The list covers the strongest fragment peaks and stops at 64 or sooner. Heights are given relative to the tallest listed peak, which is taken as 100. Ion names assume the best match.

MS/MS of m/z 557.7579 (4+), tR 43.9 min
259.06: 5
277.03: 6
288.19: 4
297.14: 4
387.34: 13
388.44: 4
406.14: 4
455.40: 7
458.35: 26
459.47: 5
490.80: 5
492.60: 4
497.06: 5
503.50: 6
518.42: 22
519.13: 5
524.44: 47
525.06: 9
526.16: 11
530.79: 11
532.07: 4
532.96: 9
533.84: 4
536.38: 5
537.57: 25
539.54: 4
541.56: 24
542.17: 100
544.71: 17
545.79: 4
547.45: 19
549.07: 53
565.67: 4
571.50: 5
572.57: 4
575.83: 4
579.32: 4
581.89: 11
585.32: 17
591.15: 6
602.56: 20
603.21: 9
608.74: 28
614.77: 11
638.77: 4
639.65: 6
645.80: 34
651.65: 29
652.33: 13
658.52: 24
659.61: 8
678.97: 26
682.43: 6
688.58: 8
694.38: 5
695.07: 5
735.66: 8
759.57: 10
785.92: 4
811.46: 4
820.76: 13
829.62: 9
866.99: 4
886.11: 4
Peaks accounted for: 288.19 (y2), 387.34 (y3), 458.35 (y4), 571.50 (y5), 658.52 (y6), 759.57 (y7), 602.56 (y11 2+), 682.43 (y12 2+), 651.65 (y17 3+), 277.03 (b2), 406.14 (b3), 581.89 (b9 2+), 678.97 (b11 2+), 735.66 (b12 2+), 785.92 (b13 2+), 524.44 (b13 3+), 829.62 (b14 2+), 886.11 (b15 2+), 614.77 (b16 3+), 388.44 (y3 isotope), 459.47 (y4 isotope), 659.61 (y6 isotope)
Leading candidate: M[Oxidation]EEESNEC[Carbamidomethyl]HGHITSLAVLR
ID confidence: 0.99
Also possible: none close
Mods: oxidation on M1 and carbamidomethylation on C8 | Molecular formula: C90H146N28O34S2 | Mass error: +1.2 ppm | Cleavages seen: 12 of 18 | Precursor neutral mass: 2227.002 Da | Order taken from the database: M1-E2, E4-E7, G10-H11, L18-R19

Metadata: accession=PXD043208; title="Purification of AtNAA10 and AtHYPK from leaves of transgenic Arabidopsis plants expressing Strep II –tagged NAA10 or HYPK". Material from Arabidopsis thaliana was analysed. Sample details: material: leaf; time: 6 weeks after germination; medium: soil, short-day; extract: Strep-Tactin XT affinity pull-down eluate. The proteins underwent trypsin digestion. Acquisition details: instrument Q Exactive HF, fragmentation CID. The fragment scans are low resolution (about ±0.5 m/z).